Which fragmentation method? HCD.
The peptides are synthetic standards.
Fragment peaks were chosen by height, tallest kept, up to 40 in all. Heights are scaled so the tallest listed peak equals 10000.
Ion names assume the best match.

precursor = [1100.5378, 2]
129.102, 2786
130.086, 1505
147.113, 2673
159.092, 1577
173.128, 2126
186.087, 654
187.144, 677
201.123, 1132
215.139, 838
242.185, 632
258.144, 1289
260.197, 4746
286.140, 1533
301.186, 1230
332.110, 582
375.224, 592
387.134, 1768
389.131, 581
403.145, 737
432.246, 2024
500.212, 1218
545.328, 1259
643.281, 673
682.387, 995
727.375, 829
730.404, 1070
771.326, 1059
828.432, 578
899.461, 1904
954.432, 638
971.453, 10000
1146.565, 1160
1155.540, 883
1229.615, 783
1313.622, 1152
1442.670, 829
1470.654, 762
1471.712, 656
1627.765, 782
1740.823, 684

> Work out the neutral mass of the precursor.
2199.061 Da, obtained as 2 × (m/z − 1.00728).

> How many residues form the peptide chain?
It contains 22 residues.

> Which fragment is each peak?
- 147.113: y1 +K
- 260.197: y2 +L
- 375.224: y3 +D
- 432.246: y4 +G
- 545.328: y5 +L
- 730.404: y8 +GGA
- 1229.615: y12
- 201.123: b2 +SL
- 258.144: b3 +G
- 971.453: b10
- 1155.540: b12 +PS
- 1470.654: b14 +WE
- 129.102: y1-H2O
- 130.086: y1-NH3
- 242.185: y2-H2O
- 954.432: b10-NH3
- 173.128: a2
- 1442.670: a14
- 186.087: internal GQ
- 286.140: internal LGD
- 500.212: internal PSWE
- 159.092: imm. W

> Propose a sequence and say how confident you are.
SLGAGQGREDPSWEGGALGDLK, probability 0.99

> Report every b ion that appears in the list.
b2, b3, b10, b12 and b14.

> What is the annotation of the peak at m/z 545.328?
The ion observed at m/z 545.328 is y5. It represents the last 5 residues (LGDLK), charge 1+.

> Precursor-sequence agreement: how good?
m/z calculated: 1100.5351. Resulting error: +2.5 ppm.

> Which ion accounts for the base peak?
m/z 971.453: b10, the first 10 residues (SLGAGQGRED), charge 1+.